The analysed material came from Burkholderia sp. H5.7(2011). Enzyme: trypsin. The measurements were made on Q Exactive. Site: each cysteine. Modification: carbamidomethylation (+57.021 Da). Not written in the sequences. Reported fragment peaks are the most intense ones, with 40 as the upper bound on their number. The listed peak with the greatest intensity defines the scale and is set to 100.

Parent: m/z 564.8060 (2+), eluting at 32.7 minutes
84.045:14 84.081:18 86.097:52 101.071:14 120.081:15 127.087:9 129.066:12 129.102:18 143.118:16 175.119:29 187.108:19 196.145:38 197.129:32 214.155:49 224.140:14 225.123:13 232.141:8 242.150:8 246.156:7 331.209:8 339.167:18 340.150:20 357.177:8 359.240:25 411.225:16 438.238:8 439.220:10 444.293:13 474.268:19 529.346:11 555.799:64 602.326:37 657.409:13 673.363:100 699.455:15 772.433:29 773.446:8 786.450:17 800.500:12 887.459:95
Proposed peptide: QIDVAQDLAR - 99%
Modified residues: none | Formula: C47H81N15O17 | Theoretical neutral mass: 1127.5935 Da | Precursor error: +3.5 ppm | Share of listed intensity explained: 68% | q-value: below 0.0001 | Order not shown by the fragments: Q1-I2
Annotation: 84.045 [immonium Q-NH3] | 86.097 [immonium L/I] | 101.071 [a1] | 175.119 [y1] | 214.155 [a2] | 224.140 [b2-H2O] | 225.123 [b2-NH3] | 242.150 [b2] | 246.156 [y2] | 339.167 [b3-H2O] | 340.150 [b3-NH3] | 357.177 [b3] | 359.240 [y3] | 438.238 [b4-H2O] | 439.220 [b4-NH3] | 474.268 [y4] | 555.799 [parent-H2O++] | 602.326 [y5] | 673.363 [y6] | 772.433 [y7] | 887.459 [y8]